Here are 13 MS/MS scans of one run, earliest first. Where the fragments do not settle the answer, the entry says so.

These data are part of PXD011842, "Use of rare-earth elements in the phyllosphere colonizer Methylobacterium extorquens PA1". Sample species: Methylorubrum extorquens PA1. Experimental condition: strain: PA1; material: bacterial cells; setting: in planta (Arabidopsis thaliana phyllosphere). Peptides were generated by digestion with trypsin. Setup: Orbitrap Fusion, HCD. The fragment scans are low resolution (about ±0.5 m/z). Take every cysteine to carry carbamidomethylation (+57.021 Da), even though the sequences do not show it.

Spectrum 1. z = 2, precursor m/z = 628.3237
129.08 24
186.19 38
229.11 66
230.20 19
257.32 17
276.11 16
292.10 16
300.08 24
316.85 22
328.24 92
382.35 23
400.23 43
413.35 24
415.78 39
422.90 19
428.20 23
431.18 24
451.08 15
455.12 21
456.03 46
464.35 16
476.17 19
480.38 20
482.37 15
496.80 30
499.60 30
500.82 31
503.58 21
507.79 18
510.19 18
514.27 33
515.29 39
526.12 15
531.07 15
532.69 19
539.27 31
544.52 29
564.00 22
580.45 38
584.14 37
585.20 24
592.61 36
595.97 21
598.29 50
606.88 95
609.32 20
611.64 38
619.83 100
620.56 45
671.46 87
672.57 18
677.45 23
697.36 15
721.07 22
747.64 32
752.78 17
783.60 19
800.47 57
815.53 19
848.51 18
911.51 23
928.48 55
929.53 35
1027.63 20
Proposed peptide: [Carbamyl]-GQVQEGVDRPK (0.85)
Interpreted peaks: 400.23 [y3+]; 515.29 [y4+]; 671.46 [y6+]; 800.47 [y7+]; 928.48 [y8+]; 1027.63 [y9+]; 514.27 [y9++]; 229.11 [b2+]; 328.24 [b3+]; 129.08 [y1-H2O+]; 382.35 [y3-H2O+]; 911.51 [y8-NH3+]; 300.08 [a3+]; 428.20 [a4+]; 672.57 [y6+ M+1]; 929.53 [y8+ M+1]

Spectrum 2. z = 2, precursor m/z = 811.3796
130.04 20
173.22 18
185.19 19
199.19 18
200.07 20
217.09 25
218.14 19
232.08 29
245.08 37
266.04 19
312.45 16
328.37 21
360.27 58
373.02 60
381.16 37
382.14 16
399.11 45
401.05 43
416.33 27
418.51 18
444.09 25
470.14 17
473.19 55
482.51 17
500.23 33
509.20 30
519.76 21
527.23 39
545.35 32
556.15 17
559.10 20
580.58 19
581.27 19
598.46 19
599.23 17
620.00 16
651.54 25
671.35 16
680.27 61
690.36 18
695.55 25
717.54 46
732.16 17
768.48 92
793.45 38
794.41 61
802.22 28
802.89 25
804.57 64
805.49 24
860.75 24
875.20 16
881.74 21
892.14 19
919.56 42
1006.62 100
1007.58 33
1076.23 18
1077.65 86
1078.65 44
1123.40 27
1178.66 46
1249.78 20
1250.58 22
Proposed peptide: N[Deamidated]EQATASDSPFIQGR (0.98)
Interpreted peaks: 232.08 [y2+]; 360.27 [y3+]; 473.19 [y4+]; 717.54 [y6+]; 804.57 [y7+]; 919.56 [y8+]; 1006.62 [y9+]; 1077.65 [y10+]; 1178.66 [y11+]; 1249.78 [y12+]; 245.08 [b2+]; 545.35 [b5+]; 527.23 [b5-H2O+]; 598.46 [b6-H2O+]; 217.09 [a2+]; 416.33 [a4+]; 805.49 [y7+ M+1]; 1007.58 [y9+ M+1]; 1078.65 [y10+ M+1]

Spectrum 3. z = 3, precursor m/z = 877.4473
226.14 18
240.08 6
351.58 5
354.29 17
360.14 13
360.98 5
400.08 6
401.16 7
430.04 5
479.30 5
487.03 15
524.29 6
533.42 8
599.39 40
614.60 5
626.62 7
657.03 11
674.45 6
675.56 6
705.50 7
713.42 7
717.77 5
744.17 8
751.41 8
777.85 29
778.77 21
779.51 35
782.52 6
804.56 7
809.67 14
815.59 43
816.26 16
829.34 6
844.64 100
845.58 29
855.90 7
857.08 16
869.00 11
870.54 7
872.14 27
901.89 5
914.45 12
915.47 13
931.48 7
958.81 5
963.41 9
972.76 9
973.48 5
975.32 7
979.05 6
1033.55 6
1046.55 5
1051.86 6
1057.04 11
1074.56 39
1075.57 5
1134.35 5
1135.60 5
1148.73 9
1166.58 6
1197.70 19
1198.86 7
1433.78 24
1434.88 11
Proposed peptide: ADITCNKN[Deamidated]GVPFDPQKPTITSGIR (0.90) / ADITCN[Deamidated]KNGVPFDPQKPTITSGIR (0.05)
Same sequence; the site is what is uncertain.
Interpreted peaks under the best match: 533.42 [y5+]; 844.64 [y8+]; 972.76 [y9+]; 487.03 [y9++]; 1197.70 [y11+]; 599.39 [y11++]; 657.03 [y12++]; 857.08 [y16++]; 914.45 [y17++]; 777.85 [y21+++]; 815.59 [y22+++]; 1074.56 [b10+]; 1433.78 [b13+]; 845.58 [y8+ M+1]; 1075.57 [b10+ M+1]; 1198.86 [y11+ M+1]; 1434.88 [b13+ M+1]

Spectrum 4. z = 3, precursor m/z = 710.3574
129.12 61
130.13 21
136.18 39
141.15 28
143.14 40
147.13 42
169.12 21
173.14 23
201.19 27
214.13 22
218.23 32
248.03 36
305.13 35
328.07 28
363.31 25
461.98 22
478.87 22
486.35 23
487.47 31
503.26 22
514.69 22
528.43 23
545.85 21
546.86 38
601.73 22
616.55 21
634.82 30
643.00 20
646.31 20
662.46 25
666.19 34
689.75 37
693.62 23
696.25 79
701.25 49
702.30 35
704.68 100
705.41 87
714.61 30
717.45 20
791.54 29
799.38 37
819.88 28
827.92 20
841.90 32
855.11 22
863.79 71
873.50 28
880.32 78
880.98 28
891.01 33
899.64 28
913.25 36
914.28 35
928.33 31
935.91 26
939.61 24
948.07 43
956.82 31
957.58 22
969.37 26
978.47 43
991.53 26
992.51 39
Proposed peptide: [Carbamyl]-ARDGAVADEVERDGIGAVSAK (0.50)
Interpreted peaks: 147.13 [y1+]; 218.23 [y2+]; 305.13 [y3+]; 487.47 [y10++]; 601.73 [y12++]; 666.19 [y13++]; 136.18 [b2++]; 928.33 [b9+]; 514.69 [b10++]; 714.61 [b13++]; 827.92 [b16++]; 863.79 [b17++]; 913.25 [b18++]; 956.82 [b19++]; 129.12 [y1-H2O+]; 201.19 [y2-NH3+]; 799.38 [b8+ or b15++]; 704.68 [parent-H2O+++]

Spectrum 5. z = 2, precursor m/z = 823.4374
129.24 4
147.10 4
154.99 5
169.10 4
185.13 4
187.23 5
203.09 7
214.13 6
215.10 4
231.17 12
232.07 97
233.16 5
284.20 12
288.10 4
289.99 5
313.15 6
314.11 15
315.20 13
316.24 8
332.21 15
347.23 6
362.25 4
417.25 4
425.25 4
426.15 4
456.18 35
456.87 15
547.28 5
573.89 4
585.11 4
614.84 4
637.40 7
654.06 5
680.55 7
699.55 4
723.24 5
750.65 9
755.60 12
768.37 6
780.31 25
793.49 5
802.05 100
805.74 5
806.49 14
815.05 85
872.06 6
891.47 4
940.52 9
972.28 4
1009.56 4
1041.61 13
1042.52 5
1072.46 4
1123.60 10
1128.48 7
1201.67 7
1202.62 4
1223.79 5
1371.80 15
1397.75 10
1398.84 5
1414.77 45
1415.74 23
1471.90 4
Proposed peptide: [Carbamyl]-YTVVNDRPVLVDGR (0.40)
Interpreted peaks: 232.07 [y2+]; 347.23 [y3+]; 755.60 [y7+]; 456.18 [y8++]; 891.47 [b7+]; 1414.77 [b12+]; 1471.90 [b13+]; 214.13 [y2-H2O+]; 1009.56 [y9-NH3+]; 1123.60 [y10-NH3+]; 1397.75 [b12-NH3+]; 1398.84 [b12-NH3+ M+1]; 1415.74 [b12+ M+1]

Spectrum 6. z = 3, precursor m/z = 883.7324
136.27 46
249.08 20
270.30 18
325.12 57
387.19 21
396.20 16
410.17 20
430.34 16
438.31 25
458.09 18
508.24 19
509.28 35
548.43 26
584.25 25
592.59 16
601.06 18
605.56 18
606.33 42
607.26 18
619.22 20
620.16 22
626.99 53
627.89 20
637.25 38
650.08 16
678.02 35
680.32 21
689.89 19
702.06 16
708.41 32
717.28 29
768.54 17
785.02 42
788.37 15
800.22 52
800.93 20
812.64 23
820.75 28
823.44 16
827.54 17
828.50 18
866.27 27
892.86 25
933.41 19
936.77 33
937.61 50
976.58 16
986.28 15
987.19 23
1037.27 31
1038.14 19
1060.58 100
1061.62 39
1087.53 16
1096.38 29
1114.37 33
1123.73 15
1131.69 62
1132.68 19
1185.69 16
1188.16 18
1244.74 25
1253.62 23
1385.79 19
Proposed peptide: no peptide assigned

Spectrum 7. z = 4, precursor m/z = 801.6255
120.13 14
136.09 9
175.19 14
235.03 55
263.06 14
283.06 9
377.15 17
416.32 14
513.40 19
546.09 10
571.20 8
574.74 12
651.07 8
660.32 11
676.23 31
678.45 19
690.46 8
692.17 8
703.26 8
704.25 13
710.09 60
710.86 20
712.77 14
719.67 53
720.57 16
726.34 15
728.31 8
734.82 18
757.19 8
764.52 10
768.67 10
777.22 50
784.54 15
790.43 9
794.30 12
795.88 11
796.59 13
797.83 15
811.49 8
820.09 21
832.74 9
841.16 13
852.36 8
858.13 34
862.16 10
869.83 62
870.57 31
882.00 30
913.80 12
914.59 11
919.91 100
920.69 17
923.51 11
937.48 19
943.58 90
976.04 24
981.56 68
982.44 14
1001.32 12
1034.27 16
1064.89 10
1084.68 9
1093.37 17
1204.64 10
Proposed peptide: DFNANADRNGQDFGQ[Deamidated]DSPLDVARPADLQR (0.20) / DFNANADRN[Deamidated]GQDFGQDSPLDVARPADLQR (0.20) / DFNAN[Deamidated]ADRNGQDFGQDSPLDVARPADLQR (0.05) / DFNANADRNGQDFGQDSPLDVARPADLQ[Deamidated]R (0.05)
Same sequence; the site is what is uncertain.
Interpreted peaks under the best match: 175.19 [y1+]; 416.32 [y3+]; 676.23 [y12++]; 719.67 [y13++]; 777.22 [y14++]; 869.83 [y16++]; 943.58 [y17++]; 1064.89 [y19++]; 858.13 [y23+++]; 919.91 [y25+++]; 981.56 [y27+++]; 263.06 [b2+]; 377.15 [b3+]; 976.04 [b18++]; 235.03 [a2+]; 513.40 [y9++ or y4-H2O+]; 1001.32 [y18++ or b9-NH3+]; 120.13 [immonium F]

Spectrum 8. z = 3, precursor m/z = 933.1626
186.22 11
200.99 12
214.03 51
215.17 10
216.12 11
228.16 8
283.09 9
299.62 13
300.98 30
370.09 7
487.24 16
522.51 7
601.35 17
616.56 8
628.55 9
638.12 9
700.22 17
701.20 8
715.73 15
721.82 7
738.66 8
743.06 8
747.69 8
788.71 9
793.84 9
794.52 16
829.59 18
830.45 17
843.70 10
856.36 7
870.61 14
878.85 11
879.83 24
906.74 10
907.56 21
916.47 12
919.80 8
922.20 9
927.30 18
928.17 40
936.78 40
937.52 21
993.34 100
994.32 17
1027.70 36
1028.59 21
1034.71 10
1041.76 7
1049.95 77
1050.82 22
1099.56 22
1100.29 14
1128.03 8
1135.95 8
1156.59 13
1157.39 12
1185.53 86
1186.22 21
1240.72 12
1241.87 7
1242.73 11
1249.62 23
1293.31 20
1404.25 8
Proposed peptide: [Carbamyl]-GISQGDVILDVAGTSVSKPSEVQAQIR (0.85)
Interpreted peaks: 487.24 [y4+]; 1027.70 [y9+]; 1242.73 [y11+]; 793.84 [y15++]; 829.59 [y16++]; 878.85 [y17++]; 936.78 [y18++]; 993.34 [y19++]; 1049.95 [y20++]; 1099.56 [y21++]; 1185.53 [y23++]; 1249.62 [y24++]; 214.03 [b2+]; 300.98 [b3+]; 601.35 [b6+]; 700.22 [b7+]; 283.09 [b3-H2O+]; 1156.59 [y22++ or b23++]; 927.30 [parent-H2O+++]; 701.20 [b7+ M+1]; 1028.59 [y9+ M+1]

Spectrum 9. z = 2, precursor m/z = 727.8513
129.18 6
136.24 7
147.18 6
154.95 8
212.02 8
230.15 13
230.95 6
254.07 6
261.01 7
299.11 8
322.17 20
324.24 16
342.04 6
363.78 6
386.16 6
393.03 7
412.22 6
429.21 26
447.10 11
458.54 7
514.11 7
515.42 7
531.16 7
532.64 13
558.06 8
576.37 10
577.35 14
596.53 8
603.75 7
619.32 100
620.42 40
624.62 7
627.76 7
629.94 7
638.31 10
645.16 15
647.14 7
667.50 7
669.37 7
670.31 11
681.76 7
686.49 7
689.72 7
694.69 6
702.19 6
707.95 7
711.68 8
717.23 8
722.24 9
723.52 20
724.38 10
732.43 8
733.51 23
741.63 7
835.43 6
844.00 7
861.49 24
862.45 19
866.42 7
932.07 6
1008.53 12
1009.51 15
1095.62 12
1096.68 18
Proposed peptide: [Carbamyl]-STQSFEIPAEFR (0.85)
Interpreted peaks: 322.17 [y2+]; 619.32 [y5+]; 732.43 [y6+]; 861.49 [y7+]; 1008.53 [y8+]; 1095.62 [y9+]; 447.10 [b4+]; 429.21 [b4-H2O+]; 576.37 [b5-H2O+]; 577.35 [b5-NH3+]; 620.42 [y5+ M+1]

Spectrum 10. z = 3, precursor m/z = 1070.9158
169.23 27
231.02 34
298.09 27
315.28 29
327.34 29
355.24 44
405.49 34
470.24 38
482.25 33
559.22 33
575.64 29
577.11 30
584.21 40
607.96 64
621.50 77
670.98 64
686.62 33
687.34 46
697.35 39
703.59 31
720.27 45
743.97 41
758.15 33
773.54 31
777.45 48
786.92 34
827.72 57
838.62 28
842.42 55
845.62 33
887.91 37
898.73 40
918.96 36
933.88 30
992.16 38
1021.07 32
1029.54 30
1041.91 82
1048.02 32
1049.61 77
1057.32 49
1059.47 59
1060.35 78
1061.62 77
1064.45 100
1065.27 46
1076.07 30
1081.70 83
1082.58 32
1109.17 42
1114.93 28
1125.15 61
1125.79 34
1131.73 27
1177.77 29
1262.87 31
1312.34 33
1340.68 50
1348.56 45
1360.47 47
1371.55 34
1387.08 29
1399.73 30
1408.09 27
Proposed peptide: unassigned

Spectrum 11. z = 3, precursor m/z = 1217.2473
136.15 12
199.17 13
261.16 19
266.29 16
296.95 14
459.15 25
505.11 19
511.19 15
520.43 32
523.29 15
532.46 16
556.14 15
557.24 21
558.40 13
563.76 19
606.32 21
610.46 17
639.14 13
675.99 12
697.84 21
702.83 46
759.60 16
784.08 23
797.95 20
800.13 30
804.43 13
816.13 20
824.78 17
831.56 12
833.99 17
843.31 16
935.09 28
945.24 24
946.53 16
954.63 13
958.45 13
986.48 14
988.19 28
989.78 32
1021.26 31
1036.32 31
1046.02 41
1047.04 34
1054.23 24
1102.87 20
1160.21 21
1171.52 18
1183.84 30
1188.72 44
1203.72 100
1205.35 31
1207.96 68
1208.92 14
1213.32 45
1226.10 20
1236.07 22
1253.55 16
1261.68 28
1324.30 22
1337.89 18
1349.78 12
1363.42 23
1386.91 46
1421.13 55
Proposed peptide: VYDTSDGADGYVSLEVSPYLALDTEETLNEARR isolated at M+1 (0.80)
Interpreted peaks: 266.29 [y4++]; 759.60 [y13++]; 816.13 [y14++]; 989.78 [y17++]; 1160.21 [y20++]; 1203.72 [y21++]; 1253.55 [y22++]; 1363.42 [y24++]; 1421.13 [y25++]; 1386.91 [b26-H2O++]; 136.15 [immonium Y]

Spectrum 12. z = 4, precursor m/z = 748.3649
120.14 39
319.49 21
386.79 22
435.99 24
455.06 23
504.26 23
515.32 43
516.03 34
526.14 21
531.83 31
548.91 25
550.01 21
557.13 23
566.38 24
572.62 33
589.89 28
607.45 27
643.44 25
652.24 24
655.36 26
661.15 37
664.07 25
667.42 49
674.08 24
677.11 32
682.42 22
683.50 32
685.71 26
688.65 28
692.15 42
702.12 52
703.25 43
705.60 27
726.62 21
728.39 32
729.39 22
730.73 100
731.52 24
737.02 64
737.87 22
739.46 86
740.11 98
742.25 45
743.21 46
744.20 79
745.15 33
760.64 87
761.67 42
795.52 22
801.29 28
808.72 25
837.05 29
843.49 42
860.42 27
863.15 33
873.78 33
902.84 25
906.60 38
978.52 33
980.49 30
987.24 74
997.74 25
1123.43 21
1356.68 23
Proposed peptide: no confident match

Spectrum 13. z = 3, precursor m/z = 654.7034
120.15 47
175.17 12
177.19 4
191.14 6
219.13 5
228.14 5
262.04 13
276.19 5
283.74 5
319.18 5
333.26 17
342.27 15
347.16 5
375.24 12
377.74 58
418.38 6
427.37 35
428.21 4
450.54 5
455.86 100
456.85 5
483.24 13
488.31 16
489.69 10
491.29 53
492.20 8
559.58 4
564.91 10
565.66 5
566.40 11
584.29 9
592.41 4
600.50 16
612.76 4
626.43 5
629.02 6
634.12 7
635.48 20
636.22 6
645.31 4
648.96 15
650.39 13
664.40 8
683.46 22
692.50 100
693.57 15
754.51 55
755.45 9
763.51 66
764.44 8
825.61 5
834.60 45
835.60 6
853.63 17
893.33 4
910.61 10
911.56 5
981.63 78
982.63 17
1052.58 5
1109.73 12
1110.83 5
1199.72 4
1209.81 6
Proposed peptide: [Carbamyl]-RSPVTVAVGAFAAGFLLSR (0.60)
Interpreted peaks: 175.17 [y1+]; 375.24 [y3+]; 488.31 [y4+]; 635.48 [y5+]; 692.50 [y6+]; 763.51 [y7+]; 834.60 [y8+]; 1052.58 [y10+]; 1109.73 [y11+]; 483.24 [b4+]; 584.29 [b5+]; 683.46 [b6+]; 342.27 [b6++]; 754.51 [b7+]; 377.74 [b7++]; 853.63 [b8+]; 427.37 [b8++]; 910.61 [b9+]; 455.86 [b9++]; 564.91 [b11++]; 1199.72 [b12+]; 600.50 [b12++]; 636.22 [b13++]; 664.40 [b14++]; 566.40 [b5-H2O+]; 825.61 [a8+]; 491.29 [y9++ or b10++]; 981.63 [y9+ or b10+]; 648.96 [parent-H2O+++]; 120.15 [immonium F]; 693.57 [y6+ M+1]; 755.45 [b7+ M+1]; 764.44 [y7+ M+1]; 911.56 [b9+ M+1]; 1110.83 [y11+ M+1]